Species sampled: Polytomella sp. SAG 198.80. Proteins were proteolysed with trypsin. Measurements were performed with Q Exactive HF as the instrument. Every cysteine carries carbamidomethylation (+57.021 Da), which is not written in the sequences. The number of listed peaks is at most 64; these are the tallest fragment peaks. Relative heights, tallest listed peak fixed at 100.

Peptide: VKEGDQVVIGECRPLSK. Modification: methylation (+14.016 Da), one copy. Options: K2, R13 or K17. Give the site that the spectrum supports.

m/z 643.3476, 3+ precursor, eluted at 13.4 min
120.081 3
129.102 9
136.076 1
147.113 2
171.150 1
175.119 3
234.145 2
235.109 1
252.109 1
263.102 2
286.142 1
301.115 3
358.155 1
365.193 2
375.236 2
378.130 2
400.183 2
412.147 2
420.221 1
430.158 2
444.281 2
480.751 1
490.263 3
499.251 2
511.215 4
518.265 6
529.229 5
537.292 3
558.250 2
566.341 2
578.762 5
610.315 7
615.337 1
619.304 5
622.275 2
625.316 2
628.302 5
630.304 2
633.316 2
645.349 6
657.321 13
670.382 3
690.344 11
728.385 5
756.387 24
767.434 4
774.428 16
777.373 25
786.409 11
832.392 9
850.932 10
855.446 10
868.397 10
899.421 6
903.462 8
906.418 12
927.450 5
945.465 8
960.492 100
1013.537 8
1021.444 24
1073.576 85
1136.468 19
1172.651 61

It is R13, and not K17, that fits y1 at 147.113, y2 at 234.145 and y4 at 444.281. y8 at 960.492, y9 at 1073.576 and y10 at 1172.651: consistent with R13, not with K2. Assigned site R13: VKEGDQVVIGECR[Methyl]PLSK.

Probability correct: 90%
Annotation: 960.492 = y8, 1073.576 = y9, 1172.651 = y10, 756.387 = b7, 774.428 = y6, 657.321 = b6, 786.409 = y14(2+), 855.446 = b8, 850.932 = y15(2+), 129.102 = y1-H2O, 903.462 = y7, 301.115 = internal GDQ, 537.292 = y9(2+), 430.158 = internal EGDQ, 444.281 = y4, 400.183 = internal GDQV, 234.145 = y2, 147.113 = y1, 480.751 = y8(2+)